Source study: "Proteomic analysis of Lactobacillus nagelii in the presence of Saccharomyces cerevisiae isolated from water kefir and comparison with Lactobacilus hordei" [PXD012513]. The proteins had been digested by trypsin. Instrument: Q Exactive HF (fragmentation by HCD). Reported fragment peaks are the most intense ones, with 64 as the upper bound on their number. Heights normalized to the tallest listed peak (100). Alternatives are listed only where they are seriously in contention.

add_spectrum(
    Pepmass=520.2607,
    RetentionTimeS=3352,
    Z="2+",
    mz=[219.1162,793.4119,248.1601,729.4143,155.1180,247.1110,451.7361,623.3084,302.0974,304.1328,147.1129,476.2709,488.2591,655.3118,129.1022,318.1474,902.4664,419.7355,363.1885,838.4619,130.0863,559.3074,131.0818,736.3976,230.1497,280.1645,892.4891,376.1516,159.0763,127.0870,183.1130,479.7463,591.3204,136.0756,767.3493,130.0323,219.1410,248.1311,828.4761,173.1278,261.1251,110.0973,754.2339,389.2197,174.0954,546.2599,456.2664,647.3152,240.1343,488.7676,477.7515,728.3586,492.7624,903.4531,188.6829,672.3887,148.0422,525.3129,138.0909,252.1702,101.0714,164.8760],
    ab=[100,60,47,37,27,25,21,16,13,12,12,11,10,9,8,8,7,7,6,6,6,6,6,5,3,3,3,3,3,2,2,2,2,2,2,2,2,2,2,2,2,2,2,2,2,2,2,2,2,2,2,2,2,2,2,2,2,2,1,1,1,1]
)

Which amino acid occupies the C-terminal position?
The residue is lysine (K).

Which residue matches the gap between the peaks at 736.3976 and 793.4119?
Peak-to-peak difference 57.0143; matches glycine (G), residue mass 57.0215.

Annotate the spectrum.
y1-H2O (129.1022) | y1-NH3 (130.0863) | y1 (147.1129) | b2-CH4SO (183.1130) | a2 (219.1162) | y2-H2O (230.1497) | b3-CH4SO (240.1343) | b2 (247.1110) | y2 (248.1601) | internal IM(ox) (261.1251) | b3 (304.1328) | internal GIM(ox) (318.1474) | y3 (363.1885) | internal M(ox)LD (376.1516) | y4 (476.2709) | precursor-CH4SO²⁺ (488.2591) | y5-CH4SO (559.3074) | y5 (623.3084) | y6-CH4SO (672.3887) | y7-CH4SO (729.4143) | y6 (736.3976) | y7 (793.4119) | y8 (892.4891)

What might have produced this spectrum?
M(ox)VGIM(ox)LDTK
Match probability: 99%
Next best: none